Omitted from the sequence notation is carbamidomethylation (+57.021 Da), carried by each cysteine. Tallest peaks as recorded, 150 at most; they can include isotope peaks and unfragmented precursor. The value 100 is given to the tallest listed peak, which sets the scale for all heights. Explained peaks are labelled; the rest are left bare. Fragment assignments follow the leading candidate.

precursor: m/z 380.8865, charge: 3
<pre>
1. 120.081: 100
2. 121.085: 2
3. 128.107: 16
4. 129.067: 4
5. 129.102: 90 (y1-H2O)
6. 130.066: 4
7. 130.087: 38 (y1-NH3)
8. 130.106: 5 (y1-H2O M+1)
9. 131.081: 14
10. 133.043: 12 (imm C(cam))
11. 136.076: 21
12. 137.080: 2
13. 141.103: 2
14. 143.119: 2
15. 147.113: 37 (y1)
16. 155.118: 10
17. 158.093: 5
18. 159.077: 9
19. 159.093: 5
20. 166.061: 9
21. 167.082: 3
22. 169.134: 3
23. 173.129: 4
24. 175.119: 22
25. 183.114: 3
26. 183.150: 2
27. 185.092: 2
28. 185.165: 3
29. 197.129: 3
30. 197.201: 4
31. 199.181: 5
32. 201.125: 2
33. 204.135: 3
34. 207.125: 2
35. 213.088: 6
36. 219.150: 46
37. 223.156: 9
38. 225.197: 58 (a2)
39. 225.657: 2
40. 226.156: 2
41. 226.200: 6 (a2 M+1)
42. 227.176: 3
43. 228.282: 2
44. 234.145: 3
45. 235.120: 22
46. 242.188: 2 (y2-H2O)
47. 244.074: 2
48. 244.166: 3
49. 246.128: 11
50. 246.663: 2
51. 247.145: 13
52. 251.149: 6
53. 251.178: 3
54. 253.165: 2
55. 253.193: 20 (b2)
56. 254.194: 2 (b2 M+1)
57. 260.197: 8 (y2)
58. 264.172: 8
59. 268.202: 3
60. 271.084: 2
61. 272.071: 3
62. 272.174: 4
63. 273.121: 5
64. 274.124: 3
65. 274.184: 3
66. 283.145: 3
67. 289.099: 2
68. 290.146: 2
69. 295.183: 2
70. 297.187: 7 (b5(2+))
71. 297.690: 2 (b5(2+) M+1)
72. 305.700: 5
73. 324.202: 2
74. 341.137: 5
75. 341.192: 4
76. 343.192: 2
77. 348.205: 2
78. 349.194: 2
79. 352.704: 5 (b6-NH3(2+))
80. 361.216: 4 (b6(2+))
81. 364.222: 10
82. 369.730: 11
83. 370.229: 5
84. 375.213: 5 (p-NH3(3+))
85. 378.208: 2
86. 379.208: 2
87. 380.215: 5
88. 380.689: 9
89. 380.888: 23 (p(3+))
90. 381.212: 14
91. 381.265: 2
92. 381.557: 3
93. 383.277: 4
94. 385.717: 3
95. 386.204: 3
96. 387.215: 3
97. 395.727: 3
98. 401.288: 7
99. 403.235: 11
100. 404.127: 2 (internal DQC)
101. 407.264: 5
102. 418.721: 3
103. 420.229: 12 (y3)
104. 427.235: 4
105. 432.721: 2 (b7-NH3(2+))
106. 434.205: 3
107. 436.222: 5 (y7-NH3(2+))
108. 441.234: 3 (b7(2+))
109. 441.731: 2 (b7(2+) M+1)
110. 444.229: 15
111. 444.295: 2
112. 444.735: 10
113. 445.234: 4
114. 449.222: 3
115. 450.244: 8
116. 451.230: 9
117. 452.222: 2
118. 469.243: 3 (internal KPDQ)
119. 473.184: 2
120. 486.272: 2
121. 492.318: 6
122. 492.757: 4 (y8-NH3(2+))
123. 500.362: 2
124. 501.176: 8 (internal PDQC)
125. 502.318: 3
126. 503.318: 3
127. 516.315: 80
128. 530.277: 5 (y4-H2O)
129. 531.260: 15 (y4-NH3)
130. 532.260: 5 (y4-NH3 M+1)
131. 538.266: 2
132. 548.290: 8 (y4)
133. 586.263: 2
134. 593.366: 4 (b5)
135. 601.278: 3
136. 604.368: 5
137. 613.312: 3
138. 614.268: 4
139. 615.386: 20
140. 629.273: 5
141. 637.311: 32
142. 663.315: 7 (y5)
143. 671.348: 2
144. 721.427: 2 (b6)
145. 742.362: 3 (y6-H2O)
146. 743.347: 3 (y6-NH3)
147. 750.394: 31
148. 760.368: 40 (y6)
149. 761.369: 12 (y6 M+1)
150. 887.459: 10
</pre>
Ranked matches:
* [Delta:H(2)C(2)]-IIKPDQCIK: 0.85
Modifications: an acetaldehyde adduct on the N-terminus; Calculated monoisotopic mass: 1139.6373 Da; Mass error: +0.4 ppm; Matched intensity: 36%; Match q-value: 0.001; Species: Bombyx mori; Precursor neutral mass: 1139.638 Da

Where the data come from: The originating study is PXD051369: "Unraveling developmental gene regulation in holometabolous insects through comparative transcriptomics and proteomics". The sample analysed here came from Bombyx mori. Conditions of this sample: material: whole animal; time: pupa, day 3 post-pupation; stage: pupa. The digesting enzyme was trypsin. Mass spectrometer: Orbitrap Exploris 480. Fragmentation method: HCD.